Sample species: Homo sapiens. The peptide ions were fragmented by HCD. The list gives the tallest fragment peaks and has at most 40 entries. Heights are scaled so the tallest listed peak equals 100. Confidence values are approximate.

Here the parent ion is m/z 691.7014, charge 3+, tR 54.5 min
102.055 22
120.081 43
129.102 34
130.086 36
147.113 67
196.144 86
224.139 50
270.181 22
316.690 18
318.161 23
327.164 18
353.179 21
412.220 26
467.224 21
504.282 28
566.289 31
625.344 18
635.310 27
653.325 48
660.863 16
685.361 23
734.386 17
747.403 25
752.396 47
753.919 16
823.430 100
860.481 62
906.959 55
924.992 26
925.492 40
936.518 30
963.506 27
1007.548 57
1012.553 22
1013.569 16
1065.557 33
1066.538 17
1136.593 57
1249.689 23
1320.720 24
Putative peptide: [-17.0265]-QLENVSVALEFLDRESIK
Certainty: almost certain
Modified residues: cyclisation to pyroglutamate on the N-terminus
Bonds covered: 10 of 17
Neutral mass: 2072.082 Da
Order taken from the database: Q1-L2, E3-V5, S6-V7, R14-I17
Peak labels:
147.113: y1
316.690: y5++
747.403: y6
860.481: y7
1007.548: y8
504.282: y8++
1136.593: y9
1249.689: y10
625.344: y10++
1320.720: y11
660.863: y11++
753.919: y13++
924.992: y16++
1066.538: b10
129.102: y1-H2O
130.086: y1-NH3
102.055: imm(E)
120.081: imm(F)
925.492: y16++ M+1